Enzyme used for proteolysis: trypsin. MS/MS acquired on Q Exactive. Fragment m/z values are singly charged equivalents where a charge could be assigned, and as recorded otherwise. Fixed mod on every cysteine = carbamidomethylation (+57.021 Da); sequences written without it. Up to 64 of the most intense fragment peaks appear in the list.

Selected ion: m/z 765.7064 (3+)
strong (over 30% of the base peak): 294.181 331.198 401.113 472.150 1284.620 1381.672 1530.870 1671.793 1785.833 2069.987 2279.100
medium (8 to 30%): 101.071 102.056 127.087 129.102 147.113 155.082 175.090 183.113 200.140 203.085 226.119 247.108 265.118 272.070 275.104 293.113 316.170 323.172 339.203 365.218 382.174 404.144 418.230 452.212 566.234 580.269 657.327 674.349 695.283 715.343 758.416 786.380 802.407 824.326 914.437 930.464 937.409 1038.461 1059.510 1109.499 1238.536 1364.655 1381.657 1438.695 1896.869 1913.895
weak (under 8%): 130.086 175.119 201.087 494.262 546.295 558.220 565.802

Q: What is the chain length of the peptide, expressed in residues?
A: 22 amino acid residues.

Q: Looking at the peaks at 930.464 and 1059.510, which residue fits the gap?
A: The step is 129.046; glutamate (E) has residue mass 129.043 and matches it.

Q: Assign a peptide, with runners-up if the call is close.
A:
- AMLAEQAAAGPPQEQQQQSPSK (0.99)

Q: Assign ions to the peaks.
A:
imm(Q) 101.071
imm(E) 102.056
y1-18 129.102
y1-17 130.086
y1 147.113
a2 175.090
b2 203.085
int(AGP) 226.119
b3 316.170
int(PPQ) 323.172
y3 331.198
y4 418.230
int(PPQE) 452.212
int(PPQEQ) 580.269
y6-17 657.327
y6 674.349
b7 715.343
b8 786.380
y7 802.407
b10 914.437
y8 930.464
y9 1059.510
y11 1284.620
y12-17 1364.655
y12 1381.672
y13 1438.695

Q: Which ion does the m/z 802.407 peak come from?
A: It is y7 at m/z 802.407: the last 7 residues (QQQSPSK), charge 1+.

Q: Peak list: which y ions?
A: y1, y3, y4, y6, y7, y8, y9, y11, y12 and y13.

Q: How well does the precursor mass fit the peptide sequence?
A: The calculated m/z equals 765.7060; accordingly, the error equals +0.5 ppm.